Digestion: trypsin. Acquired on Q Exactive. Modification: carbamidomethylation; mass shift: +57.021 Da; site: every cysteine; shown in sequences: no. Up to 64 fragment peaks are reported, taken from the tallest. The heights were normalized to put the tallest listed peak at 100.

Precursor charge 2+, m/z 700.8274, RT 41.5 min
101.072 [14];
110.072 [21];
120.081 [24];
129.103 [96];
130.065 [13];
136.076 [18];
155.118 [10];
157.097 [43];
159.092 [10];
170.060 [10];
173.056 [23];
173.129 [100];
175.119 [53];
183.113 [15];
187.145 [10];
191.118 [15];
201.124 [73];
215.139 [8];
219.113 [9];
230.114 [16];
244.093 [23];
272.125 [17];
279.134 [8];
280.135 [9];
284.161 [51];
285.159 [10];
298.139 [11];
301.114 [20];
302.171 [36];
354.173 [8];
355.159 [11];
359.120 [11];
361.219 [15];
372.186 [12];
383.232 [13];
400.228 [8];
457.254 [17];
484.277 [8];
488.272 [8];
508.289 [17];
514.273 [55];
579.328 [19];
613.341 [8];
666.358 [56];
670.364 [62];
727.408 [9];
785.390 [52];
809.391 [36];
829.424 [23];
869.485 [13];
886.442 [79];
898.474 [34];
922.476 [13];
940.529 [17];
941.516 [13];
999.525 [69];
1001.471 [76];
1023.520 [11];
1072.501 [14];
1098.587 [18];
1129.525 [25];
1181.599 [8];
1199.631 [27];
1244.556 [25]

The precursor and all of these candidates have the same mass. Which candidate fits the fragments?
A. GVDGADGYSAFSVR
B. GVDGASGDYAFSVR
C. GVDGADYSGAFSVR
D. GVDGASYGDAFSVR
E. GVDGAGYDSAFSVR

A (GVDGADGYSAFSVR).

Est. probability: 0.99
Annotation: 175.119 [y1]; 361.219 [y3]; 508.289 [y4]; 579.328 [y5]; 666.358 [y6]; 829.424 [y7]; 886.442 [y8]; 1001.471 [y9]; 1072.501 [y10]; 1129.525 [y11]; 1244.556 [y12]; 157.097 [b2]; 272.125 [b3]; 129.103 [a2]; 244.093 [internal-DGA]; 301.114 [internal-GADG]; 359.120 [internal-DGAD]; 120.081 [F immonium]; 136.076 [Y immonium]
Likely co-fragmented peptide: TVTVTLDGVGGPAGR [z=2] - 201.124 [b2]; 302.171 [b3]; 400.228 [y4]; 457.254 [y5]; 514.273 [y6]; 613.341 [y7]; 670.364 [y8]; 785.390 [y9]; 898.474 [y10]; 999.525 [y11]; 1098.587 [y12]